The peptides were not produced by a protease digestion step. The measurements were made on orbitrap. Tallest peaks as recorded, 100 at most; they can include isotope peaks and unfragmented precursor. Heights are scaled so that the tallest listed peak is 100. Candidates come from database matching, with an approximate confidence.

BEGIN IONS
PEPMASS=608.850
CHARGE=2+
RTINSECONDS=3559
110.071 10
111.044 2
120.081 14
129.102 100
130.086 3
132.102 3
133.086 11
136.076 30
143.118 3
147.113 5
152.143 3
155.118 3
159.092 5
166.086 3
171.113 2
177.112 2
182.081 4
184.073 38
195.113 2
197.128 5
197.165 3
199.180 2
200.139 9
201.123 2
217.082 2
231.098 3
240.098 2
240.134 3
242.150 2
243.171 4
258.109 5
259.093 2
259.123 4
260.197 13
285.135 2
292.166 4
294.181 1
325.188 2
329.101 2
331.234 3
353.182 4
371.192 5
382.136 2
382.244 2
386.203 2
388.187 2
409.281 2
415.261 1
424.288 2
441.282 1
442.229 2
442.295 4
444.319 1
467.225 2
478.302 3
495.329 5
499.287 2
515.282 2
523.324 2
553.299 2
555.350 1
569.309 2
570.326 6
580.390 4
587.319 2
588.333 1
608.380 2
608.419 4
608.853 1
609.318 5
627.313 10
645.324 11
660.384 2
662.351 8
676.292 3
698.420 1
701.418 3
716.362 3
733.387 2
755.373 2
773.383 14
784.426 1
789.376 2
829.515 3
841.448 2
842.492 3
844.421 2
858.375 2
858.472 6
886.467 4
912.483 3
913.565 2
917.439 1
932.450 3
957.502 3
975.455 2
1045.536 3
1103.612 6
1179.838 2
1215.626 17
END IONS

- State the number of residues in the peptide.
  Length: 10 residues.

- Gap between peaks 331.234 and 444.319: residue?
  For a gap of 113.085, the match is leucine or isoleucine (L/I), with residue mass 113.084.

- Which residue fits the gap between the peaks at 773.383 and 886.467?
  The gap amounts to 113.084; the matching residue is leucine or isoleucine (L/I) at residue mass 113.084.

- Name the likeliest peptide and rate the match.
  [Gln->pyro-Glu]-QLYKEQLAKL 99%

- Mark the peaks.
  y1: 132.102
y2: 260.197
y3: 331.234
y4: 444.319
y6: 701.418
y7: 829.515
y7++: 415.261
b3: 388.187
b5: 645.324
b6: 773.383
b7: 886.467
b8: 957.502
y2-NH3: 243.171
y5-NH3: 555.350
b5-H2O: 627.313
b6-H2O: 755.373
a2: 197.128
a7: 858.472
prec++: 608.853
int. EQL-H2O: 353.182
int. EQL: 371.192
int. KEQ: 386.203
int. QLAK: 441.282
int. EQLA: 442.229
int. KEQL: 499.287
immonium Y: 136.076

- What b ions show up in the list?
  b3, b5, b6, b7 and b8.